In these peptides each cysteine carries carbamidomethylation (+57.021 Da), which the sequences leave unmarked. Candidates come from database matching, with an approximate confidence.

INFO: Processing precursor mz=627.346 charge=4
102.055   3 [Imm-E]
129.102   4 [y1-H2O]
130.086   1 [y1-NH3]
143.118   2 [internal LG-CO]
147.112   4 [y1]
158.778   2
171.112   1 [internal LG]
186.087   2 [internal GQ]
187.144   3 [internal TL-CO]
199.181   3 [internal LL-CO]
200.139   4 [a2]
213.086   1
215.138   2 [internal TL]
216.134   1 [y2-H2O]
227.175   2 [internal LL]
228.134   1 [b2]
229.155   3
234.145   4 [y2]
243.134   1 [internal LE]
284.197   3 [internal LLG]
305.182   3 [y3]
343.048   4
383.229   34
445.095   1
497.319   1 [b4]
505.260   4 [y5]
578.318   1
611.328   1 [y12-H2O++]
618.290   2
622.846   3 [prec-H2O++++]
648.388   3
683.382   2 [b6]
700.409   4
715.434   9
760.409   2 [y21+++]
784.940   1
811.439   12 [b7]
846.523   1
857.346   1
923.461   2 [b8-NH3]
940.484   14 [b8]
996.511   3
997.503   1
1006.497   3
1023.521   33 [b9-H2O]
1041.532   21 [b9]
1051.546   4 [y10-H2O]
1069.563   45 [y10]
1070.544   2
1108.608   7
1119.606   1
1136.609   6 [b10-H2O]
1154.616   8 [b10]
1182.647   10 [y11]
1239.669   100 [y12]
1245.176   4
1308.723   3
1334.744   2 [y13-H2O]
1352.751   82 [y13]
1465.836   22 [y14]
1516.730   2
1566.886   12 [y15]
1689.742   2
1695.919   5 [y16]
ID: NLRLEGQETLLGLPPRVDAEASK (prob. 0.99)
PTMs: none | Chemical formula: C108H184N32O36 | Monoisotopic mass: 2505.3551 Da | Matched intensity: 82% | Cleavages seen: 14 of 22 | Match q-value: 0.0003 | Taxon: Homo sapiens | Order not fixed by the main ion series: N1-L2, R3-L4, E5-G6, P14-D18, A19-E20

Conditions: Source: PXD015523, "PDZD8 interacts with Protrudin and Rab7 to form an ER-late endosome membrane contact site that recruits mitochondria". In terms of species, the sample is from Homo sapiens. Recorded for this sample: strain: HCT116; material: cells; treatment: DSP crosslinking; extract: immunoprecipitation, on-bead tryptic digest. Digestion enzyme: trypsin. Run on Q Exactive Plus. Note that fragments of known charge are reported as if singly charged.